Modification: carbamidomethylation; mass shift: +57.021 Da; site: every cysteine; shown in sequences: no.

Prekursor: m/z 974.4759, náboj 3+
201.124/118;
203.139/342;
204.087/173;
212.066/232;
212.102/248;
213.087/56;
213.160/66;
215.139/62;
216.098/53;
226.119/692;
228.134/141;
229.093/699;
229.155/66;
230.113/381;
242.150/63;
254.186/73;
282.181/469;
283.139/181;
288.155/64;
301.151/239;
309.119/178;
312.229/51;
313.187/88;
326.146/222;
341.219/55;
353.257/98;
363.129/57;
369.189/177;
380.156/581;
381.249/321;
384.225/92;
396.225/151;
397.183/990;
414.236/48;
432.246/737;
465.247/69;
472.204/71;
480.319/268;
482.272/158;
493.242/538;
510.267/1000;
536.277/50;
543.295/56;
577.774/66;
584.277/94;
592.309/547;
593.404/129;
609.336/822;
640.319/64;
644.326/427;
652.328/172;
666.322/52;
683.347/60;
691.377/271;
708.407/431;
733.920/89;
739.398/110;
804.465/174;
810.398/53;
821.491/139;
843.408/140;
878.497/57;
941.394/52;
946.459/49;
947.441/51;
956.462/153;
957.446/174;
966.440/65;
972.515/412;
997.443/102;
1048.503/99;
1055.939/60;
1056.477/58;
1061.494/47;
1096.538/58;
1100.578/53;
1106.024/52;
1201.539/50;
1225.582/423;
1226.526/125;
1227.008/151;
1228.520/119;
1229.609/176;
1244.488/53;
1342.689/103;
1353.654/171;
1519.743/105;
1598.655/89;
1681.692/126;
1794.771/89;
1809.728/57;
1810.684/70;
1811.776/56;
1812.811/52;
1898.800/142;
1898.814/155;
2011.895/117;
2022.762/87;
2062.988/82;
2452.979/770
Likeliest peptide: NNPAIVVIGNNGQINYDHQNDGATQALA (90%)
Molecular formula: C123H193N39O44
Calculated monoisotopic mass: 2920.4064 Da
Precursor error: -0.2 ppm
Backbone bonds with an ion: 8 of 27
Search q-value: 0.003
Protein: Protein ERGIC-53 (Lman1, Q9D0F3)
Taxon: Mus musculus
Labelled peaks: 203.139 [y2], 212.066 [b2-NH3], 212.102 [int(GAT-H2O)], 229.093 [b2], 230.113 [int(GAT)], 282.181 [int(PAI)], 283.139 [int(NPA)], 301.151 [int(ATQ)], 309.119 [b3-NH3], 312.229 [int(IVV)], 313.187 [int(QAL)], 326.146 [b3], 369.189 [a4], 380.156 [b4-NH3], 381.249 [int(PAIV)], 384.225 [y4-H2O], 396.225 [int(NPAI)], 397.183 [b4], 414.236 [int(TQAL)], 480.319 [int(PAIVV)], 482.272 [a5], 493.242 [b5-NH3], 510.267 [b5], 592.309 [b6-NH3], 593.404 [int(PAIVVI)], 609.336 [b6], 691.377 [b7-NH3], 708.407 [b7], 804.465 [b8-NH3], 821.491 [b8]

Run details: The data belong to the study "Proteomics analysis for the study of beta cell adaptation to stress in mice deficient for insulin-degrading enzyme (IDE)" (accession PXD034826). Biological source: Mus musculus. Islets (~100 per mouse) lysed in RIPA, ethanol-precipitated, reduced/alkylated (TCEP/CAA), trypsin digested; nanoLC on 50 cm C18 column, 180 min gradient, Q Exactive Plus, top-10 data-dependent HCD, triplicate injections. Conditions of this sample: strain: NOD; material: pancreatic islets. Digestion of the proteins employed trypsin. Charge deconvolution was applied to those fragments whose charge was readable.